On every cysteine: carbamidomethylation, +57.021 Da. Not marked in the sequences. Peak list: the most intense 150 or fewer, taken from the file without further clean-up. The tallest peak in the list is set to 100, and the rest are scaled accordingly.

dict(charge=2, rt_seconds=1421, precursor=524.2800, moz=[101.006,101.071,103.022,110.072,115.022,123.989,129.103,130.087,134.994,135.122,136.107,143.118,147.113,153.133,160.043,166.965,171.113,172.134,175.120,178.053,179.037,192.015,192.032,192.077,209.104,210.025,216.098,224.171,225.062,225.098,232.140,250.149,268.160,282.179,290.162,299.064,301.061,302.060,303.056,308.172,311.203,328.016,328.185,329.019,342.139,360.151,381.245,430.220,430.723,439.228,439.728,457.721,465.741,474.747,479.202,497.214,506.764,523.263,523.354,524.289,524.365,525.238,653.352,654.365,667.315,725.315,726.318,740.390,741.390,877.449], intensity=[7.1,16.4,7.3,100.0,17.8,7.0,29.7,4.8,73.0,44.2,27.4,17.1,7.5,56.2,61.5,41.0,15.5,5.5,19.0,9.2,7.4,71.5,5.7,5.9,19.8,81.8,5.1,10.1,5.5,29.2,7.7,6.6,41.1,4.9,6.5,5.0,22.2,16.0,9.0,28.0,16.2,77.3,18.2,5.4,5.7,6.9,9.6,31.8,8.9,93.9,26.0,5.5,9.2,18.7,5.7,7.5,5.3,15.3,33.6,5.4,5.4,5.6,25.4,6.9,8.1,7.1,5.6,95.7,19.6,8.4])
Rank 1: VAHSGSQIDK[Label:13C(6)]
Chance of being right: 0.99
Alternative assignments: -
PTMs: a heavy SILAC label on K10 | Elemental formula: C37[13C]6H72N14O16 | Share of listed intensity explained: 50% | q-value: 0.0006 | Protein's organism: Mus musculus | Measured neutral mass: 1046.545 Da | Residues whose order the peaks leave open: G5-Q7
Peak labels: y1 +K[Label:13C(6)] = 153.13 | y2 +D = 268.16 | y3 +I = 381.25 | y6 +GSQ = 653.35 | y7 +S = 740.39 | y8 +H = 877.45 | y8++ = 439.23 | y9++ +A = 474.75 | b2 +VA = 171.11 | b3 +H = 308.17 | b7 = 667.32 | y1-H2O = 135.12 | y1-NH3 = 136.11 | y2-H2O = 250.15 | y8-H2O++ = 430.22 | y9-H2O++ = 465.74 | b3-H2O = 290.16 | a2 = 143.12 | int. AH = 209.10 | int. SQ = 216.10 | int. HS = 225.10 | int. SGSQ = 360.15 | imm(Q) = 101.07 | imm(H) = 110.07 | y8-H2O++ isotope = 430.72 | y8++ isotope = 439.73 | y7 isotope = 741.39

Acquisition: Sample: Mus musculus. Sample conditions: material: embryonic stem cells; silac mix: Tet1 FLAG IP (light) vs empty vector IP (heavy). Protein digestion was performed with trypsin. The instrument was LTQ Orbitrap Velos, and the fragmentation method was HCD.